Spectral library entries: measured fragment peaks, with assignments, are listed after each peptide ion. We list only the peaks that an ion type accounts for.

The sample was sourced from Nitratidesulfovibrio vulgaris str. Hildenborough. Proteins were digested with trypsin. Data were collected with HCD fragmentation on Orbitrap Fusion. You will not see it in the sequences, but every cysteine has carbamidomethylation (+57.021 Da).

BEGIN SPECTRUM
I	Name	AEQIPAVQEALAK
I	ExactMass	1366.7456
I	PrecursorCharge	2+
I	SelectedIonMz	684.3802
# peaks
926.535 : 1.00 <y9>
329.147 : 0.57 <b3>
101.071 : 0.22 <imm. Q>
201.088 : 0.17 <b2>
596.307 : 0.11 <int. PAVQEA>
214.156 : 0.07 <int. QI-CO>
463.771 : 0.07 <y9^2+>
709.393 : 0.07 <b7>
173.093 : 0.07 <a2>
442.230 : 0.07 <b4>
1039.623 : 0.06 <y10>
414.236 : 0.04 <a4>
402.273 : 0.04 <y4>
258.109 : 0.04 <int. EQ>
525.270 : 0.04 <int. PAVQE>
396.226 : 0.04 <int. PAVQ>
659.375 : 0.04 <y6>
169.097 : 0.03 <int. PA>
242.151 : 0.02 <int. QI>
758.445 : 0.02 <y7>
311.136 : 0.02 <b3-H2O>
829.482 : 0.02 <y8>
531.317 : 0.02 <y5>
681.396 : 0.02 <a7>
301.152 : 0.02 <a3>
240.099 : 0.01 <int. EQ-H2O>
1167.679 : 0.01 <y11>
END SPECTRUM
Probability: 99%